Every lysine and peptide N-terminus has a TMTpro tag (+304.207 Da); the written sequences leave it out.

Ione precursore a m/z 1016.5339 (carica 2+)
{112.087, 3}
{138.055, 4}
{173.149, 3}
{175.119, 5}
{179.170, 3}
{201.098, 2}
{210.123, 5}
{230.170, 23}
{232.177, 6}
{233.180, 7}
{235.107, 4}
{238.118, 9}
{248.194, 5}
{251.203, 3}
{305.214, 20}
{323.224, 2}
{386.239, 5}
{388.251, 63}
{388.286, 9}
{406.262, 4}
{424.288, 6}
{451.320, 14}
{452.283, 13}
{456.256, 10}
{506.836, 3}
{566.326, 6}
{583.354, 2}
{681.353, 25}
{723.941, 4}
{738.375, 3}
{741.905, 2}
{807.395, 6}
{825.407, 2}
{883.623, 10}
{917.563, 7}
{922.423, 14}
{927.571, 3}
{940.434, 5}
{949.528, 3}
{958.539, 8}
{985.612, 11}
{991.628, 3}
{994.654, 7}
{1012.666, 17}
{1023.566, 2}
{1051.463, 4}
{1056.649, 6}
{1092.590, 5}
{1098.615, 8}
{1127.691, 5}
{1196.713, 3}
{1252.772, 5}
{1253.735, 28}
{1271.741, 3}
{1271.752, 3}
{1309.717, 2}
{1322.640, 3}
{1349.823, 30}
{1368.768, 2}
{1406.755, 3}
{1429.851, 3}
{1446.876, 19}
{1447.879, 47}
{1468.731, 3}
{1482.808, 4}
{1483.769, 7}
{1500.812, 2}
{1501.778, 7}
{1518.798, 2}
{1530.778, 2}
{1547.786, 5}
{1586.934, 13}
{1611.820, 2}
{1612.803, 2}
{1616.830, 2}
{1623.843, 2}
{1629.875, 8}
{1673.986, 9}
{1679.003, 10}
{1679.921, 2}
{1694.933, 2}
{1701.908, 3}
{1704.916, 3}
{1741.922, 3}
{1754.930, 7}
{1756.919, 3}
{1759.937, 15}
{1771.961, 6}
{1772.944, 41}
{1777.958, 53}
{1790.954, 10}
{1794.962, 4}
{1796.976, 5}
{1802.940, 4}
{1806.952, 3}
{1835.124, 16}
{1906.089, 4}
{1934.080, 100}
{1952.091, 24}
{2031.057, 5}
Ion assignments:
y1	451.320
y2	883.623
y3	1012.666
y4	1127.691
b1	452.283
b2	566.326
b3	681.353
b4	738.375
y3-18	994.654
y5-98	1196.713
y6-98	1253.735
y7-98	1368.768
y8-98	1482.808
y8-98(2+)	741.905
b5-98	807.395
b6-98	922.423
b7-98	1051.463
b8-98	1483.769
a1	424.288
tag ion	305.214
Candidate: FNDGS(ph)DEKK (almost certain, 99%)
Elemental formula: C67[13C]21H142N15[15N]6O30P
Calculated monoisotopic mass: 2031.0496 Da
Mass error: +1.8 ppm
Matched intensity: 21%
Bond coverage: 8 of 8
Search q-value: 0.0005
From protein: ATP synthase F(1) complex subunit alpha, mitochondrial (ATP5F1A, P25705)
Position in protein: 232-240
Organism: Homo sapiens
Observed mass: 2031.053 Da

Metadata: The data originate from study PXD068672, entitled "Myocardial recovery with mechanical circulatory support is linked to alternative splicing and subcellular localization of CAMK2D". Species sampled: Homo sapiens. Experimental condition: material: left ventricular myocardium. The protease here was trypsin. These spectra were measured on Q Exactive HF-X. Charge deconvolution was applied to those fragments whose charge was readable.